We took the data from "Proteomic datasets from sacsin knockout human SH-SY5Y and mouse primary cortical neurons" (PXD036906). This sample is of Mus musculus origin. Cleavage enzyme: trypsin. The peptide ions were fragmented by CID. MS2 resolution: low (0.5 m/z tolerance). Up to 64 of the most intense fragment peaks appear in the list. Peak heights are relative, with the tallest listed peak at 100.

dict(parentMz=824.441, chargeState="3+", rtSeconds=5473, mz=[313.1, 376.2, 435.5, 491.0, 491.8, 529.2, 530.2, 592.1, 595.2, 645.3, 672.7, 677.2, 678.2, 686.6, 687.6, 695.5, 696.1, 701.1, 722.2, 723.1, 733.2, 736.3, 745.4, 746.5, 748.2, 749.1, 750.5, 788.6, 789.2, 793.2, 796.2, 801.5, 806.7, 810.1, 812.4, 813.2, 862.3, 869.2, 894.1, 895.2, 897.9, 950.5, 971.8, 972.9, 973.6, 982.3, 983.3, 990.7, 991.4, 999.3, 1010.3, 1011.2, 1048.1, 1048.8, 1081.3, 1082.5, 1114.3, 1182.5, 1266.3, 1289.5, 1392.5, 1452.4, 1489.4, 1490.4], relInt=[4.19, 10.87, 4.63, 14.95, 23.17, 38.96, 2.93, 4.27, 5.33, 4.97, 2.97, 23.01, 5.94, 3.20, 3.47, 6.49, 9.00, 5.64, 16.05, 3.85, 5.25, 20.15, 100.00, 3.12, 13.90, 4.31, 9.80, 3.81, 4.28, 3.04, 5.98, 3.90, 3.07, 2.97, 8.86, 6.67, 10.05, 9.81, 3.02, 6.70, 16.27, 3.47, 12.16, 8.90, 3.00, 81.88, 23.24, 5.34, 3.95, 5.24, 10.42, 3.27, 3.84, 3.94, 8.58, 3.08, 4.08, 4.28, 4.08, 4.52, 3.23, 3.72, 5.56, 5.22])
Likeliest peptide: (+229.16)-DAIPENLPPLTADFAE(+57.02)DK(+229.16), moderate or (+229.16)-DAIPENLPPLTADFAED(+57.02)K(+229.16), very low
Protein: Albumin (ALB, P02769)
Location: 319-336
Species: Bos taurus
Ion assignments (first sequence): 745.4 [y(11) 2+], 982.3 [b(7)], 529.2 [b(3)], 983.3 [b(7) isotope], 491.8 [b(7) 2+], 677.2 [y(3)], 736.3 [y(11)-H2O 2+], 897.9 [b(15) 2+], 722.2 [b(12)-H2O 2+], 491.0 [y(2)], 748.2 [y(4)], 971.8 [y(15) 2+], 376.2 [y(1)], 1010.3 [y(6)], 862.3 [b(14) 2+], 869.2 [b(6)], 696.1 [b(11) 2+], 1081.3 [y(7)], 895.2 [y(5)], 678.2 [y(3) isotope], 645.3 [b(10) 2+], 1289.5 [b(10)], 749.1 [y(4) isotope], 1182.5 [y(8)], 1011.2 [y(6) isotope], 1392.5 [y(10)], 1082.5 [y(7) isotope], 530.2 [b(3) isotope]